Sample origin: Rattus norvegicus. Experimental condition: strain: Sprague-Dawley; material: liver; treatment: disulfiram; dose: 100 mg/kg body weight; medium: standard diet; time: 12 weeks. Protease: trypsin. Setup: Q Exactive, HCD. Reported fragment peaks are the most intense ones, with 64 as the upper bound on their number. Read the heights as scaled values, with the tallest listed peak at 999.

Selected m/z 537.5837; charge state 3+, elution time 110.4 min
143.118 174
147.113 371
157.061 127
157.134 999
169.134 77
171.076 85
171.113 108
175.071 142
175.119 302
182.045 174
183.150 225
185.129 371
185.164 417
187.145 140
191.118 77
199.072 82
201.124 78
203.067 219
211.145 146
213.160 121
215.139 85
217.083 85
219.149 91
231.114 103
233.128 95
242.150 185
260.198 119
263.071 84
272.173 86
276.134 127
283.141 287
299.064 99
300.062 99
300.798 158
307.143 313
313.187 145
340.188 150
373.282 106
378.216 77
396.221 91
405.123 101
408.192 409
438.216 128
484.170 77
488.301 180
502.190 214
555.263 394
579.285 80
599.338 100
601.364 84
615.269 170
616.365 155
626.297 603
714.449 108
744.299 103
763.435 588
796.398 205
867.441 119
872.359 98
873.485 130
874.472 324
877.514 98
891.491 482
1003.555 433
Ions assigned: [(147.113, "y1"), (175.071, "a2"), (203.067, "b2"), (242.150, "internal AGL"), (307.143, "y2"), (313.187, "internal AGLA"), (340.188, "internal PLE"), (405.123, "b4"), (408.192, "y3"), (484.170, "b5-H2O"), (555.263, "y4"), (615.269, "b6"), (626.297, "y5"), (744.299, "b7"), (796.398, "y7"), (867.441, "y8"), (872.359, "b9")]
Leading candidate: SDDSPLEAGLAFTC[Carbamidomethyl]K (prob. 99%)
Elemental formula: C68H107N17O26S
Theoretical neutral mass: 1609.7294 Da
Precursor error: -0.1 ppm
Intensity explained: 31%
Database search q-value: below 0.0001
Protein: Sarcosine dehydrogenase, mitochondrial (Sardh, Q64380)
Measured neutral mass: 1609.729 Da